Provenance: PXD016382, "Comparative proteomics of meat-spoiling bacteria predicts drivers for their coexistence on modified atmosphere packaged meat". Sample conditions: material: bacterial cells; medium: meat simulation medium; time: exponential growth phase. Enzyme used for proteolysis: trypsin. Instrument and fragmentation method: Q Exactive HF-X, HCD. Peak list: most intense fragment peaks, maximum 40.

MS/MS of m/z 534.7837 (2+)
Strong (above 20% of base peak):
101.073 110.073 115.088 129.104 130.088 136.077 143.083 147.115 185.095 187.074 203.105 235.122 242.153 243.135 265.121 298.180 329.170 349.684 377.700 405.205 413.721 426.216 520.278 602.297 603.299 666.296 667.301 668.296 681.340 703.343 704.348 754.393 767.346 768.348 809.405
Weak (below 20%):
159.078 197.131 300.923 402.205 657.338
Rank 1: LQSHSQQQI
Confidence in the match: high, 98%
Other possibilities: n/a
Molecular formula: C44H73N15O16
Calculated mass: 1067.5360 Da
Matched intensity: 16%
Cleavages seen: 3 of 8
Source protein: MFS transporter (C122C_0218, A0A9Q3SUS4)
Position in protein: 445-453
Protein's organism: Leuconostoc gasicomitatum
Measured neutral mass: 1067.553 Da
Order taken from the database: L1-Q2, S3-Q6, Q8-I9
Marked peaks: 101.073 is imm Q; 110.073 is imm H; 242.153 is b2; 243.135 is y2-NH3; 405.205 is b7++; 681.340 is b6; 809.405 is b7